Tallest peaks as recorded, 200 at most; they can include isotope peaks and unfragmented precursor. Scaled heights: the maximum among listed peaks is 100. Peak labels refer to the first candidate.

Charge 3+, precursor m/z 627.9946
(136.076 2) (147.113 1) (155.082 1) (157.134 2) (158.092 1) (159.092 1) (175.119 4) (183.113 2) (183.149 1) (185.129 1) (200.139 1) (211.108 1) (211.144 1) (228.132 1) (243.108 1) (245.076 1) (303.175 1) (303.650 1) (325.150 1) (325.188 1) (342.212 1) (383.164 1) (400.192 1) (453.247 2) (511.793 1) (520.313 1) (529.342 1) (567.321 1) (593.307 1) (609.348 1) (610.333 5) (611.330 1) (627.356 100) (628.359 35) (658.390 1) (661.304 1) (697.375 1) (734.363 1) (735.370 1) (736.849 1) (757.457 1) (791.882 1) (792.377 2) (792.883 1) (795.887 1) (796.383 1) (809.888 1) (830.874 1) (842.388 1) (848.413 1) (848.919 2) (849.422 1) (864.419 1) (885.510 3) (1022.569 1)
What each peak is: {"175.119": "y1", "529.342": "y5", "658.390": "y6", "757.457": "y7", "885.510": "y9", "1022.569": "y10", "511.793": "y10^2", "697.375": "y13^2", "228.132": "b2", "158.092": "y1-NH3", "342.212": "y3-NH3", "211.108": "b2-NH3", "325.150": "b3-NH3", "842.388": "b7-H2O", "200.139": "a2", "159.092": "imm. W"}
Candidate sequences: {"QVNFWGQHGAVEAVLAR": "confident, 99%"}
Modified residues: none
Theoretical neutral mass: 1880.9646 Da
Intensity explained: 8%
Species: Streptococcus mutans
Order not shown by the fragments: Q1-V2, N3-F4, W5-Q7, G9-A10, A13-A16

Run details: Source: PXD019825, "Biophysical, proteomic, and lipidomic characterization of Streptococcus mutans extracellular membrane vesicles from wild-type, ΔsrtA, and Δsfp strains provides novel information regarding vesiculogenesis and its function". The sample under study is from Streptococcus mutans serotype C. Conditions of this sample: material: cytoplasmic membrane; medium: Terleckyj defined medium; genotype: sfp deletion. enzyme=trypsin. Analysis was carried out on Q Exactive HF.